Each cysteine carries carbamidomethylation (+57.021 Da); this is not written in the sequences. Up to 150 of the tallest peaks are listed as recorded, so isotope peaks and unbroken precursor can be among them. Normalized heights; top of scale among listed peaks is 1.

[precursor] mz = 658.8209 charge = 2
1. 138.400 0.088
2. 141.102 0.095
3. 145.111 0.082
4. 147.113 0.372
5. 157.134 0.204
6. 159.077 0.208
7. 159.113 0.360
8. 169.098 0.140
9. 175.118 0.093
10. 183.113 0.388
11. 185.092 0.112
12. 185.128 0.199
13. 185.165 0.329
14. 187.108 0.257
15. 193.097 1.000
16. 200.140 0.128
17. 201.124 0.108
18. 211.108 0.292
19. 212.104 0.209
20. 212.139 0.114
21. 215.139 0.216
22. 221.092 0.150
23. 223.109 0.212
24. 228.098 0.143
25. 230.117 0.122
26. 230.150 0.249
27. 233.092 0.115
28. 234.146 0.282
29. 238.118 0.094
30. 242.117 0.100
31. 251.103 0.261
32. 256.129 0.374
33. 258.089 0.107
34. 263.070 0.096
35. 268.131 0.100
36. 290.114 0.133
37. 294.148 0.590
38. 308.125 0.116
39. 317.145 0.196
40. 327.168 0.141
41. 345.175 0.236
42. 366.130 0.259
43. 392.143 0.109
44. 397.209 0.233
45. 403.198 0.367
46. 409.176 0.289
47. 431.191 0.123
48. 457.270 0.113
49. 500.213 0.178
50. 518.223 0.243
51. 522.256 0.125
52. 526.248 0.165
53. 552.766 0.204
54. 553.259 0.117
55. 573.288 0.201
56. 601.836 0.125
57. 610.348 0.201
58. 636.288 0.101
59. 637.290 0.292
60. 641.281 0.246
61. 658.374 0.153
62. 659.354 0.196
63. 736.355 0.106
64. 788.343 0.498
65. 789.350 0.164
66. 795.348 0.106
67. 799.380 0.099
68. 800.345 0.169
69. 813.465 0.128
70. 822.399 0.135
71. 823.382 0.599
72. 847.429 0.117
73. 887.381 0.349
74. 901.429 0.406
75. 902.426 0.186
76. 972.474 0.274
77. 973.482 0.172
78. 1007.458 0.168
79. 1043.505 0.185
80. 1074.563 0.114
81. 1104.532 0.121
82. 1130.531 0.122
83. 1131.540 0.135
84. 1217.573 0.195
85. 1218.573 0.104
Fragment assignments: 147.11 is y1, 234.15 is y2, 397.21 is y3, 526.25 is y4, 641.28 is y5, 788.34 is y6, 901.43 is y7, 972.47 is y8, 1043.51 is y9, 522.26 is y9 2+, 1130.53 is y10, 1217.57 is y11, 187.11 is b2, 345.18 is b4, 169.10 is b2-H2O, 256.13 is b3-H2O, 327.17 is b4-H2O, 159.11 is a2, 317.15 is SSAA internal, 392.14 is FDE internal, 789.35 is y6 isotope, 902.43 is y7 isotope, 973.48 is y8 isotope, 1131.54 is y10 isotope, 1218.57 is y11 isotope
Peptide call: VSSAALFDEYSK 99%
PTMs: none; Error: -1.8 ppm; Matched intensity: 32%; Bonds covered: 11 of 11; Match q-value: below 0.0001; Protein's organism: Cupriavidus metallidurans

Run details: Derived from Cupriavidus metallidurans CH34. The proteins underwent trypsin digestion. Acquisition: HCD on Orbitrap Exploris 480.